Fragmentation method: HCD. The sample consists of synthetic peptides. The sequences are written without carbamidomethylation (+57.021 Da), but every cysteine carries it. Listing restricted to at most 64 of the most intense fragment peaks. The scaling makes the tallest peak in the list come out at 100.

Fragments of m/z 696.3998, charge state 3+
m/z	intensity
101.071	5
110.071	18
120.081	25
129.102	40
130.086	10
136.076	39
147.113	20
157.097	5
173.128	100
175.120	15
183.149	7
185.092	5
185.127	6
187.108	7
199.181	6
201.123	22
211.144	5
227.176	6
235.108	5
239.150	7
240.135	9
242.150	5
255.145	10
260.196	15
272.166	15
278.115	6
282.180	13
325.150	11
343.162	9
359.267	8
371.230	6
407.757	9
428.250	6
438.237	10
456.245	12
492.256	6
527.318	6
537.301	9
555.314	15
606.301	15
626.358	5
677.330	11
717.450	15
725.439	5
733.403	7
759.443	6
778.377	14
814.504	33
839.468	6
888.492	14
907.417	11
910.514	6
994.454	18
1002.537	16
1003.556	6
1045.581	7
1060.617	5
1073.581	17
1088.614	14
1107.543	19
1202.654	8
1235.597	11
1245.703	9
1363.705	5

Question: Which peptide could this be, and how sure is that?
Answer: SIYNVRLLENAPSGTLVIK
Confidence: 0.99

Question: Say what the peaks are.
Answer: 147.113 -> y1, 260.196 -> y2, 359.267 -> y3, 717.450 -> y7, 814.504 -> y8, 407.757 -> y8^2, 201.123 -> b2, 733.403 -> b6, 1088.614 -> b9, 1202.654 -> b10, 129.102 -> y1-18, 130.086 -> y1-17, 173.128 -> a2, 1060.617 -> a9, 343.162 -> internal PSGT, 371.230 -> internal GTLV, 456.245 -> internal PSGTL, 555.314 -> internal PSGTLV, 136.076 -> imm(Y)

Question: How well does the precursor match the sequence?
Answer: Calc. m/z 696.4002, error -0.5 ppm.

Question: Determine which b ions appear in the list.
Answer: b2, b6, b9 and b10.